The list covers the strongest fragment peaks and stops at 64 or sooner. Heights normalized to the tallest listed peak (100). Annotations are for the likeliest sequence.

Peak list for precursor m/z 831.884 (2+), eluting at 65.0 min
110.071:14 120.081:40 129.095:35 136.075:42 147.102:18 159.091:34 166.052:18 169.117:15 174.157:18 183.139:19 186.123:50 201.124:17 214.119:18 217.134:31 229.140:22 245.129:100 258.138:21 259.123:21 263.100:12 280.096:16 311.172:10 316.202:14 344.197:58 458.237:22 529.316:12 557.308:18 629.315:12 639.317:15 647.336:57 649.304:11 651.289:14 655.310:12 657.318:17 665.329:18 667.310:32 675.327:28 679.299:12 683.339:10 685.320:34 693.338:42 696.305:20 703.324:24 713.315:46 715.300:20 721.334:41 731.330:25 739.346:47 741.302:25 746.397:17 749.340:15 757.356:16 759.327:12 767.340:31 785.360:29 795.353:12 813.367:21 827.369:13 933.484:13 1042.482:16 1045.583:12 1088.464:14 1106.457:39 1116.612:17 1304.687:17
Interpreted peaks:
120.08 → immonium F
159.09 → immonium W
166.05 → y1
186.12 → a2
214.12 → b2
280.10 → y2
311.17 → b3
458.24 → b4
529.32 → a5
557.31 → b5
1106.46 → y10
Possible sequences:
- NVPFVPISGWNGDNM(ox)	70%

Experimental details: The protein sample was treated with trypsin for digestion.